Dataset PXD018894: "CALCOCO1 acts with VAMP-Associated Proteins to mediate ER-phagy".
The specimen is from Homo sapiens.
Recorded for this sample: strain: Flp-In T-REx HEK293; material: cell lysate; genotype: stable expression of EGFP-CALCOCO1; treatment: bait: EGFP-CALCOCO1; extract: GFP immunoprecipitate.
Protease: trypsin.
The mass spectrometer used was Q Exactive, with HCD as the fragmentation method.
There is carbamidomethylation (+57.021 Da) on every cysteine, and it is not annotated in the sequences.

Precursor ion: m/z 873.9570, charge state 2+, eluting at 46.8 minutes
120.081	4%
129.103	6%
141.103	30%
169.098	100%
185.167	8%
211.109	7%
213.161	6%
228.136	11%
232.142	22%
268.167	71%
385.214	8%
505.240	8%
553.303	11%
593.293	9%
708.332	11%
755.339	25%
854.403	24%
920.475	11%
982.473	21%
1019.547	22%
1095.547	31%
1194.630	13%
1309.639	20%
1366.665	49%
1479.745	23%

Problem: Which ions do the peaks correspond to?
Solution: y2+ +GR at 232.142, y5+ +GSE at 505.240, y7+ +YS at 755.339, y8+ +V at 854.403, y9+ +Q at 982.473, y10+ +L at 1095.547, y11+ +V at 1194.630, y12+ +D at 1309.639, y13+ +G at 1366.665, y14+ +I at 1479.745, b2+ +PA at 169.098, b3+ +V at 268.167, b6+ +IGD at 553.303, a2+ at 141.103, int(VI-CO) at 185.167, int(VI) at 213.161, int(QV) at 228.136, int(VIGD) at 385.214

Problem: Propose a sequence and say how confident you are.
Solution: PAVIGDVLQVYSGSEGR [99%]